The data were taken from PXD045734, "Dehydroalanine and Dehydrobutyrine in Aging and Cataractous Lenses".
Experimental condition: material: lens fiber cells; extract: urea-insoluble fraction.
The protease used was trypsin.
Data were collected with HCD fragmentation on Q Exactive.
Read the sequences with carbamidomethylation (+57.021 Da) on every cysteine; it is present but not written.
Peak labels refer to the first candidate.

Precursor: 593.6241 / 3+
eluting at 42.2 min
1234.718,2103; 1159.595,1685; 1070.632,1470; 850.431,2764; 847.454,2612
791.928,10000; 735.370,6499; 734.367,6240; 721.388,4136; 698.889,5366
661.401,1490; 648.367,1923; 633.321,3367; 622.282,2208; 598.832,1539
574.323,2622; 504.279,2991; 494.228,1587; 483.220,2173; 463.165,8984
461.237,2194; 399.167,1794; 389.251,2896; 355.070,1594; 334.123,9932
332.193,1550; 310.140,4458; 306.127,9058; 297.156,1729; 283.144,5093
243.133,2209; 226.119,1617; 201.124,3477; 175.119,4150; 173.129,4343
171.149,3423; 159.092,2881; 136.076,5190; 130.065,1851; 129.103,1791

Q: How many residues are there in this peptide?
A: 15 residues.

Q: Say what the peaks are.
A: y1 = 175.119, y3 = 389.251, y4 = 504.279, y5 = 633.321, y6 = 734.367, y7 = 847.454, y10 = 1159.595, a2 = 283.144, int PPD = 310.140, int PPDPS = 494.228, int PPDPSQ = 622.282, immonium Y = 136.076

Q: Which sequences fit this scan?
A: FYPPDPSQLTEDITR - 0.99

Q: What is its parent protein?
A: Band 4.1-like protein 2 (EPB41L2, O43491), residues 296 to 310.

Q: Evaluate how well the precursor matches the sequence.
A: Against the calculated m/z of 593.6247, the error is -1.0 ppm.

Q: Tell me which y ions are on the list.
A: y1, y3, y4, y5, y6, y7 and y10.